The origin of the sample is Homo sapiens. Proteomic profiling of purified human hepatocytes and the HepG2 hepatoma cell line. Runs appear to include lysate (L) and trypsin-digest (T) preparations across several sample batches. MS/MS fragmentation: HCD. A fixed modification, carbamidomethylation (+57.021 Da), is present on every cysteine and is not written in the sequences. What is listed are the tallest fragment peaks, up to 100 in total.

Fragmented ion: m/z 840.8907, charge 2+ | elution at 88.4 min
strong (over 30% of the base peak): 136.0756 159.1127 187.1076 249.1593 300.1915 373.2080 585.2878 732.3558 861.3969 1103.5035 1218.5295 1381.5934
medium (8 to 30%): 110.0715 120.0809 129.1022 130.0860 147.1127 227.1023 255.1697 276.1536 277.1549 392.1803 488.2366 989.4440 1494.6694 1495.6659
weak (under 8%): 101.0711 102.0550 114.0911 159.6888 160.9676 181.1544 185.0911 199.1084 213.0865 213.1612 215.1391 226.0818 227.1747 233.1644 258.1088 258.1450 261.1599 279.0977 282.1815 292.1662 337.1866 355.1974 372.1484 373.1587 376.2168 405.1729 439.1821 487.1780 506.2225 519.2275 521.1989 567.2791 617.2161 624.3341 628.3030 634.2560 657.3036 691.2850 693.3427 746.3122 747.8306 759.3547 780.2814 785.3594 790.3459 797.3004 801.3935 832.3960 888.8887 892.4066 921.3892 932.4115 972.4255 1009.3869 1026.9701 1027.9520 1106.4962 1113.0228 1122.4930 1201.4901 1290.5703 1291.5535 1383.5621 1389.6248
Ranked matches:
#1 SVLYDNQEFPDPEK - very strong
Modifications: none; Formula: C75H109N17O27; Calculated monoisotopic mass: 1679.7679 Da; Precursor mass error: -0.6 ppm; Residues whose order the peaks leave open: S1-V2
Marked peaks:
* 101.07 = imm Q
* 102.06 = imm E
* 120.08 = imm F
* 129.10 = y1-H2O
* 130.09 = y1-NH3
* 136.08 = imm Y
* 147.11 = y1
* 159.11 = a2
* 185.09 = internal PD-CO
* 187.11 = b2
* 199.11 = internal PE-CO
* 213.09 = internal PD
* 213.16 = internal VL
* 227.10 = internal PE
* 249.16 = internal LY-CO
* 258.11 = internal QE
* 258.15 = y2-H2O
* 276.15 = y2
* 277.15 = internal LY
* 279.10 = internal YD
* 282.18 = b3-H2O
* 300.19 = b3
* 355.20 = y3-H2O
* 372.15 = internal NQE
* 373.21 = y3
* 392.18 = internal LYD
* 439.18 = internal PDPE
* 487.18 = internal DNQE
* 488.24 = y4
* 506.22 = internal LYDN
* 521.20 = internal YDNQ
* 567.28 = y5-H2O
* 585.29 = y5
* 732.36 = y6
* 747.83 = y12^2
* 861.40 = y7
* 932.41 = b8-NH3
* 972.43 = y8-NH3
* 989.44 = y8
* 1103.50 = y9
* 1201.49 = y10-NH3
* 1218.53 = y10
* 1290.57 = b11-H2O
* 1291.55 = b11-NH3
* 1381.59 = y11
* 1494.67 = y12
* 1495.67 = y12 M+1